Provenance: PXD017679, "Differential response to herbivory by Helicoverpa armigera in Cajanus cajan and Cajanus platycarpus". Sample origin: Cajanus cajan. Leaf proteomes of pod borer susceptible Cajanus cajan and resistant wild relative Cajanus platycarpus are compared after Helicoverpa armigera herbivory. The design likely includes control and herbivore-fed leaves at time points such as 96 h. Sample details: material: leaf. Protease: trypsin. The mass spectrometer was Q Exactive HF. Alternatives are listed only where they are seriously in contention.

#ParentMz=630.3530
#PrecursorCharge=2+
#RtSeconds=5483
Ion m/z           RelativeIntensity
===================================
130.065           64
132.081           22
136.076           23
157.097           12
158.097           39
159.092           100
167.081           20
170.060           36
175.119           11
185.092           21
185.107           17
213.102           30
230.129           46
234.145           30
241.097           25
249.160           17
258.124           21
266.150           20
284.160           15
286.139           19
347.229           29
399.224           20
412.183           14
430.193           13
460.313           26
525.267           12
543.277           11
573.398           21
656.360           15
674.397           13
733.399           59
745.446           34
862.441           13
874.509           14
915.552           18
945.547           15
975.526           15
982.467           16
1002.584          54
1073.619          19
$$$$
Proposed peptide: WASGLGDILLSK (prob. 0.99)
Explained intensity: 43%
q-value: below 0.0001
Protein: Cellulose synthase-like protein H1 (KK1_034950, A0A151RM21)
Protein positions: 217-228
Taxon: Cajanus cajan
Neutral mass: 1258.691 Da
Order taken from the database: G4-L5, G6-D7, S11-K12
Identified fragments: {"immonium W": 159.092, "y10": 1002.584, "a2": 230.129, "y7": 745.446, "y2": 234.145, "y3": 347.229, "y4": 460.313, "y5": 573.398, "b2": 258.124, "int LGDI": 399.224, "y11": 1073.619, "int LGD": 286.139, "y9": 915.552}